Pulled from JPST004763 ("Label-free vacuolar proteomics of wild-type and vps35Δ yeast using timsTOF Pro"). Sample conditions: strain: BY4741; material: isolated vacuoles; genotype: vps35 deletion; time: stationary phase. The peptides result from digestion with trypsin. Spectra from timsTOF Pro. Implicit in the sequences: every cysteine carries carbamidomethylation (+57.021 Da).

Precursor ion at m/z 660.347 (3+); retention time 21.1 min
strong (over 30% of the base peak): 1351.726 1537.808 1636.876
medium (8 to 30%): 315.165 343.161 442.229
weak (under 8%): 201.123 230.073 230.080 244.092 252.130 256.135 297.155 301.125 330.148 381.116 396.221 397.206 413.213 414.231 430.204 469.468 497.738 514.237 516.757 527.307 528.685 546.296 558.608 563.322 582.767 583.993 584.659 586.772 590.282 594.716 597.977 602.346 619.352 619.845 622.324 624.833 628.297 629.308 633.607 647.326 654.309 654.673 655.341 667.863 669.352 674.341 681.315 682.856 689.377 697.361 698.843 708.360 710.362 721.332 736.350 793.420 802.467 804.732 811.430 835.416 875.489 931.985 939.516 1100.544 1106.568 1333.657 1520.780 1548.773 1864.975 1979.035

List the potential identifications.
- GGDIVWNNALHLSNELVK: 99%

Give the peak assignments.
{"y(5)": 602.35, "y(6)": 689.38, "y(7)": 802.47, "y(8)": 939.52, "y(11)(2+)": 619.35, "y(12)": 1351.73, "y(13)": 1537.81, "y(14)": 1636.88, "y(15)(2+)": 875.49, "y(15)(3+)": 583.99, "y(16)": 1864.98, "b(3)": 230.08, "b(4)": 343.16, "b(5)": 442.23, "b(6)": 628.30, "y(12)-17(2+)": 667.86, "y(13)-17": 1520.78, "a(4)": 315.17, "a(5)": 414.23, "p-17(3+)": 654.67, "p": 1979.04, "LS internal": 201.12, "NE internal": 244.09, "NNAL internal": 413.21, "VWNN internal": 514.24}